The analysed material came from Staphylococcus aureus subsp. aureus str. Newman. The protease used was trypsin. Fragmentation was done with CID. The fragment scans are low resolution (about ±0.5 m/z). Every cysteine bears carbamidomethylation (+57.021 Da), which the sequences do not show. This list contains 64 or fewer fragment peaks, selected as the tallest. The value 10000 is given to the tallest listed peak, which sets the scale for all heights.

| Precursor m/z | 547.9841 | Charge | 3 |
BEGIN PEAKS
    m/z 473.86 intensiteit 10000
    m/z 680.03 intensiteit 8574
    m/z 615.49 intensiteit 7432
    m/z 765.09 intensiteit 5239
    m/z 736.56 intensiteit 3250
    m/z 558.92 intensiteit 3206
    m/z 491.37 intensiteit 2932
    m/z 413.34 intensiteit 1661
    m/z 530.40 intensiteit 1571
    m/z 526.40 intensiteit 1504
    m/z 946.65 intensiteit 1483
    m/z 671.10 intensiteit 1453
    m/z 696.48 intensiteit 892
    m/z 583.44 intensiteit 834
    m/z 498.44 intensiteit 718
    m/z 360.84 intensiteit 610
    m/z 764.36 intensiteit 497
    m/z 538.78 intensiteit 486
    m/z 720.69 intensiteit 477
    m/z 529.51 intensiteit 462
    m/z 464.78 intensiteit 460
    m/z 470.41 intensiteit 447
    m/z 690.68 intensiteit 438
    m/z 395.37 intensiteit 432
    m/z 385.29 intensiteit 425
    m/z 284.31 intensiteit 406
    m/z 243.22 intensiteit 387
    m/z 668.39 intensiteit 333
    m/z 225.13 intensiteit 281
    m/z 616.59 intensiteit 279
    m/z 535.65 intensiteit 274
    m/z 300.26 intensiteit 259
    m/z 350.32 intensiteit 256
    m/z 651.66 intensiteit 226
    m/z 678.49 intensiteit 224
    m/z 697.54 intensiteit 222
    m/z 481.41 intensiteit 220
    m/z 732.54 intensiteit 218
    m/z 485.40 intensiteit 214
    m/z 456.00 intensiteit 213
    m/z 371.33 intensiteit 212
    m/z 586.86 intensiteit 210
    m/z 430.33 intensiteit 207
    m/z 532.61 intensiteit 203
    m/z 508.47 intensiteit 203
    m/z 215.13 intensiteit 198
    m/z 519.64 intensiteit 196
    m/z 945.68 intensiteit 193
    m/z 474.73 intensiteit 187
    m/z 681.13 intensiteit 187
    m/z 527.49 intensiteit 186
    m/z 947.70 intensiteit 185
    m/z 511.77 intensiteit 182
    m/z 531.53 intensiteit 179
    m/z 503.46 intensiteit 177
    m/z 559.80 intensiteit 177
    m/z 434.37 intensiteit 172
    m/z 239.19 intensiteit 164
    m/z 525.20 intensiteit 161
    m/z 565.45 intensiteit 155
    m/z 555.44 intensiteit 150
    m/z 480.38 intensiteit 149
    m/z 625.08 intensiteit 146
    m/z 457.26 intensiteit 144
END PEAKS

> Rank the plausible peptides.
LGIELGIPEHLVWR(+10.01) - confident, 99%

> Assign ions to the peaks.
284.31 b3+; 360.84 y5++; 371.33 y2+; 385.29 a4+; 395.37 b4-H2O+; 413.34 b4+; 470.41 y3+; 473.86 y7++; 491.37 y12+++; 498.44 a5+; 508.47 b5-H2O+; 526.40 b5+; 527.49 b5+ isotope; 530.40 y8++ or b10++; 558.92 y9++; 583.44 y4+ or b6+; 586.86 b11++; 615.49 y10++; 671.10 y11-H2O++; 678.49 b7-H2O+; 680.03 y11++; 696.48 b7+; 697.54 b7+ isotope; 736.56 y12++; 765.09 y13++; 946.65 y7+; 947.70 y7+ isotope

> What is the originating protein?
GMP synthase [glutamine-hydrolyzing] (guaA, A6QE71), residues 375 to 388.

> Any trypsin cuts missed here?
No site was missed.

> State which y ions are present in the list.
y2, y3, y5, y7, y9, y10, y11, y12 and y13.

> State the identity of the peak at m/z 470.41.
The peak at m/z 470.41 comes from y3+, that is, the last 3 residues (VWR), charge 1+.